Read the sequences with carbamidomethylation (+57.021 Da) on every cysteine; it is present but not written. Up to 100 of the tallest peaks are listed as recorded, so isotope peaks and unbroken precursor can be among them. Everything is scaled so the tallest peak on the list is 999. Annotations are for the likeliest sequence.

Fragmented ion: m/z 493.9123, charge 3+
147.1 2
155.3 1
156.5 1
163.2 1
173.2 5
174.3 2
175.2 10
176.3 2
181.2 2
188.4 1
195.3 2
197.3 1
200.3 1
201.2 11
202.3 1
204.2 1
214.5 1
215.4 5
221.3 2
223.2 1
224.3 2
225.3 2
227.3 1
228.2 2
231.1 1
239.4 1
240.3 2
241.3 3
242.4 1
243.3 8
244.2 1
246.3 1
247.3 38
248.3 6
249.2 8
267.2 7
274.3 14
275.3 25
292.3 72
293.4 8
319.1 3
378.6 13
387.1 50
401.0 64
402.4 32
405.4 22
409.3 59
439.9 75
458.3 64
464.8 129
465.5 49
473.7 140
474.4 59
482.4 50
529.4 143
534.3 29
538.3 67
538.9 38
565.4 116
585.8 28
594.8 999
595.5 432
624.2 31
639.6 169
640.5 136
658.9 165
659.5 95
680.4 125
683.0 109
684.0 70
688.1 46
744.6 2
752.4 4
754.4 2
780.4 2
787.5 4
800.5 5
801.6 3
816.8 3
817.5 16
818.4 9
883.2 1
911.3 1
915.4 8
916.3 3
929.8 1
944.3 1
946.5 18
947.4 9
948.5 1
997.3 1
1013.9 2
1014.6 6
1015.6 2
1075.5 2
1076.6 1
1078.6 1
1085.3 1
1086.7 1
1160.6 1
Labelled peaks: y3 +QVR = 402.4 | y4 +Y = 565.4 | y5 +D = 680.4 | y6^2+ +H = 409.3 | y7^2+ +E = 473.7 | y8^2+ +E = 538.3 | y9^2+ +I = 594.8 | y10^2+ +K = 658.9 | y10^3+ = 439.9 | b2 +YK = 292.3 | b3 +I = 405.4 | b4 +E = 534.3 | b7^2+ +EHD = 458.3 | y7-18^2+ = 464.8 | y8-18^2+ = 529.4 | y9-18^2+ = 585.8 | b2-17 = 275.3
Peptide candidates:
#1 YKIEEHDYQVR 0.99
PTMs: none
Elemental formula: C66H98N18O21
Monoisotopic mass: 1478.7154 Da
Explained intensity: 58%
Protein: Translation initiation factor IF-3 (infC, B1XM04)
Position in protein: 99-109
Precursor neutral mass: 1478.715 Da
Residues whose order the peaks leave open: Q9-R11

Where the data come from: The study covers Synechococcus sp. and Picosynechococcus sp. PCC 7002. Experimental condition: strain: PCC 7002; material: cells; medium: A+ medium, 37 °C, continuous light; treatment: biotin-phenol 2.5 mM 30 min then H2O2 10 mM 1 min (APEX2 labelling); extract: streptavidin enrichment of biotinylated proteins, on-bead trypsin digest. Protease: trypsin. For these measurements the instrument was Q Exactive HF-X. Fragment tolerance: 0.5 m/z.